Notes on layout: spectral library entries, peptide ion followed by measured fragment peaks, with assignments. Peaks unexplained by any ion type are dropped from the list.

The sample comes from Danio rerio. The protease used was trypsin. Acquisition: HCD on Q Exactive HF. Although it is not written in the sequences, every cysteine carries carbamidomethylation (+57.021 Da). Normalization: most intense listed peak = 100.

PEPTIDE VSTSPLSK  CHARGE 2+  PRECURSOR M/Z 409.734
147.112	5	y1
159.113	100	a2
187.108	32	b2
234.145	7	y2
298.177	4	internal SPL
444.282	18	y4
531.316	16	y5
632.361	22	y6
719.399	34	y7
Estimated confidence: very high

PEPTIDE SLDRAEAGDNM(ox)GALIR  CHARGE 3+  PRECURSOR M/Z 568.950
173.126	38	a2
175.117	41	y1
201.122	21	b2
288.202	20	y2
401.282	27	y3
472.316	34	y4
515.222	20	b10(2+)
529.344	100	y5
547.610	18	precursor-CH4SO(3+)
547.945	23	precursor-CH4SO(3+) isotope
915.410	30	b9
1029.439	26	b10
Estimated confidence: very high